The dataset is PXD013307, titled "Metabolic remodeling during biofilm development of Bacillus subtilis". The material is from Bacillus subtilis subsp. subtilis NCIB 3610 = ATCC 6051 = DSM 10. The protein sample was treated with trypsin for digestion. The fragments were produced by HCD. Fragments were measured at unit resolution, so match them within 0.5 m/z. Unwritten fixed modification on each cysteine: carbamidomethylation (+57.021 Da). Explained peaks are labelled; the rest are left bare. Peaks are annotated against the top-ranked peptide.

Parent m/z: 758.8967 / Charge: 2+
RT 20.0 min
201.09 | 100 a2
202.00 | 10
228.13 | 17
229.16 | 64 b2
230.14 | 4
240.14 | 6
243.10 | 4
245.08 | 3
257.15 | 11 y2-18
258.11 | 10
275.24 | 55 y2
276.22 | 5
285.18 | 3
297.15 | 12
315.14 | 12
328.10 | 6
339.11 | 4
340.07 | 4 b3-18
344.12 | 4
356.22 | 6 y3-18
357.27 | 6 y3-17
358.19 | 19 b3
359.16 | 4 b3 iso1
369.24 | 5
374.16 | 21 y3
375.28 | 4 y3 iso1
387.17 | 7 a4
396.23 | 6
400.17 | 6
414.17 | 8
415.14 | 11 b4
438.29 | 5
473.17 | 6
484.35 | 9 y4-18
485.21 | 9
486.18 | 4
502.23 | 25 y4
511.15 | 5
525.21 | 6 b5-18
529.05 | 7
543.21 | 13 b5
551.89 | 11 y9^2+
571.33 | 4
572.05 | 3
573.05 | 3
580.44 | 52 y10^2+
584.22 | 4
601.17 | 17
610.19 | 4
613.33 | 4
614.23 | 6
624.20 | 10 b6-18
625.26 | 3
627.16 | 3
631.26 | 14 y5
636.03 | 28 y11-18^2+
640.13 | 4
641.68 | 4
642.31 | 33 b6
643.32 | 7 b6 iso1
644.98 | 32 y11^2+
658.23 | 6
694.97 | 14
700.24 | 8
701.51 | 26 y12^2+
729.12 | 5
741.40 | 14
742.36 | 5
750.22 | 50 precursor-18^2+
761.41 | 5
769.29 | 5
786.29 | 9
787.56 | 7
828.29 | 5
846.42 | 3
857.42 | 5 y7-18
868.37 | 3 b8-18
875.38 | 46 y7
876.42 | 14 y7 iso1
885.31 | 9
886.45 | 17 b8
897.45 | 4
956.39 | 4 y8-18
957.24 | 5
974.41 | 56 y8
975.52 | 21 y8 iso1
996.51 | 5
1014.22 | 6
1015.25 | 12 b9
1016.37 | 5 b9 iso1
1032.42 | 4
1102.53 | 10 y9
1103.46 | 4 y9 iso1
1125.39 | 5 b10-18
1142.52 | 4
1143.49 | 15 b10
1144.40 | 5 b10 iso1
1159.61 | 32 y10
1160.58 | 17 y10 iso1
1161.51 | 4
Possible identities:
1) DLEGKVDEEQVKK | 99%
Modifications: none
Theoretical neutral mass: 1515.7781 Da
Error: +0.5 ppm
Matched intensity: 73%
Bonds covered: 10 of 12
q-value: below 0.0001
From protein: Chaperone protein DnaK (dnaK, P17820)
Organism: Bacillus subtilis
Stretches of unproven order: D7-E8